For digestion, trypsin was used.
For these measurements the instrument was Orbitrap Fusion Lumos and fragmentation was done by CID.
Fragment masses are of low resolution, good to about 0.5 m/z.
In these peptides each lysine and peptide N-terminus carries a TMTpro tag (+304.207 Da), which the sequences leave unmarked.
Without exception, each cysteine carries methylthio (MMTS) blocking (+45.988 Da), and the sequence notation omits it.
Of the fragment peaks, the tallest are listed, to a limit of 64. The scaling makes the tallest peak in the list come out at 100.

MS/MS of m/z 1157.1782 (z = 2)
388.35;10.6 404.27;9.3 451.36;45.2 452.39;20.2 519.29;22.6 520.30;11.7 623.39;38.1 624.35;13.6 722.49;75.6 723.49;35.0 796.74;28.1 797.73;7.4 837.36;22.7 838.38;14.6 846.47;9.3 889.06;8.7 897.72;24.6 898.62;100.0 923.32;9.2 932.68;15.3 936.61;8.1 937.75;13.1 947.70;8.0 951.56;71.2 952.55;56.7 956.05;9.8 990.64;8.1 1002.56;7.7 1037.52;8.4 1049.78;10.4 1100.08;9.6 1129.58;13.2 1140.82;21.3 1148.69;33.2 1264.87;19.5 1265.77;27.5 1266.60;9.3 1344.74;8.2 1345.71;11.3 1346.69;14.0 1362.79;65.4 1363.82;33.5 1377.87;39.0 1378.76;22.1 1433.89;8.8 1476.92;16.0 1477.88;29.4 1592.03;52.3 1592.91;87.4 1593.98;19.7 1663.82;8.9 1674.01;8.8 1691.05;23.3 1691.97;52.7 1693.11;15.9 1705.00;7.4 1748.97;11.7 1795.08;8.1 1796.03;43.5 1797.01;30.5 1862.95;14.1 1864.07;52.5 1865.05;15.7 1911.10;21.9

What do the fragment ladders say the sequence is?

Taking the precursor at m/z 1157.1782 with its charge of 2+, we get a neutral mass of 2312.342 Da.

y series read C-terminus first; origin at water plus a proton (19.018):
y1 451.36: +432.34 = K(+304.21)
y3 623.39: +172.03 = a gap that could be A + T, or D + G
y4 722.49: +99.10 = V
y5 837.36: +114.87 = D
y6 936.61: +99.25 = V
y7 1049.78: +113.17 = L/I
y9 1265.77: +215.99 = a gap that could be D + T, or E + S
y10 1362.79: +97.02 = P
y11 1795.08: +432.29 = K(+304.21)
Step from the last y ion to MH+: 518.27 = a gap that could be D + V, or L/I + T, after taking off the terminal +304.21

b ions read from the N-terminal end; the starting point is a proton (1.007):
b1 404.27: +403.26 = V with the terminal +304.21
b2 519.29: +115.02 = D
b3 951.56: +432.27 = K(+304.21)
b(n) 1264.87: +313.31 = residues not identified by this step
b(n) 1377.87: +113.00 = L/I
b(n) 1476.92: +99.05 = V
b(n) 1592.03: +115.11 = D
b(n) 1691.05: +99.02 = V
b(n) 1862.95: +171.90 = a gap that could be A + T, or D + G
Gap from the last b ion to MH+ - H2O: 432.39 = K(+304.21)

So far the sequence reads VDKP{215.99}LVDV{171.90}K, with masses in place of the unread parts. L stands for leucine or isoleucine, which have the same mass.

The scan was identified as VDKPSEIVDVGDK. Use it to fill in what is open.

The gap of 215.99 is SE, calculated 216.075.
The gap of 171.90 is GD, calculated 172.048.
Calculated mass 2312.341 Da; observed 2312.342 Da.

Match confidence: very high
Identified fragments:
722.49,y4
951.56,b3
1362.79,y10
1592.03,b9
451.36,y1
1377.87,b7
623.39,y3
723.49,y4 13C
1363.82,y10 13C
796.74,b9++
1265.77,y9
1691.05,b10
837.36,y5
519.29,b2
1378.76,b7 13C
1264.87,b6
1476.92,b8
838.38,y5 13C
1862.95,b12
624.35,y3 13C
1345.71,y10-NH3
1049.78,y7
1266.60,y9 13C
404.27,b1
1674.01,b10-NH3
889.06,y11-H2O++
1344.74,y10-H2O
1795.08,y11
936.61,y6